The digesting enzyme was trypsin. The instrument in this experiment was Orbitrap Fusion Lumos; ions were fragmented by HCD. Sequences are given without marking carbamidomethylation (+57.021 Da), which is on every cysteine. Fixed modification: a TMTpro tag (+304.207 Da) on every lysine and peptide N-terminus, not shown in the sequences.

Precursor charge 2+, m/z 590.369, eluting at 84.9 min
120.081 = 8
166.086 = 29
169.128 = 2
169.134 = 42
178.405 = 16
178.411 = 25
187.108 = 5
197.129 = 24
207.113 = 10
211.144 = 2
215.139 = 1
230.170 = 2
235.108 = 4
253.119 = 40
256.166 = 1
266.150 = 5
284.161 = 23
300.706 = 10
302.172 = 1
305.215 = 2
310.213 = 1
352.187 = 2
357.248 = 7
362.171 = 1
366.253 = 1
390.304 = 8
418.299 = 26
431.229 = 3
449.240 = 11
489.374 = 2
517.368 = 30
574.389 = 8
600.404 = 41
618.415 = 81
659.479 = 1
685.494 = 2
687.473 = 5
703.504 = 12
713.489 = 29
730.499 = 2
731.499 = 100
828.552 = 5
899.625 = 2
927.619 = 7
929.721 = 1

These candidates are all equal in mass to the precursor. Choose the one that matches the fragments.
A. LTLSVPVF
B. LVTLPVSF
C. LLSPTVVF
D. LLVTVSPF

The answer is B.

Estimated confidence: near certain
Peak annotations: 166.086 y1, 253.119 y2, 352.187 y3, 449.240 y4, 418.299 b1, 517.368 b2, 618.415 b3, 731.499 b4, 828.552 b5, 927.619 b6, 235.108 y2-H2O, 431.229 y4-H2O, 600.404 b3-H2O, 713.489 b4-H2O, 390.304 a1, 489.374 a2, 703.504 a4, 899.625 a6, 169.134 internal PV-CO, 187.108 internal VS, 197.129 internal PV, 211.144 internal LP, 215.139 internal TL, 266.150 internal PVS-H2O, 284.161 internal PVS, 310.213 internal LPV, 120.081 immonium F, 305.215 intact tag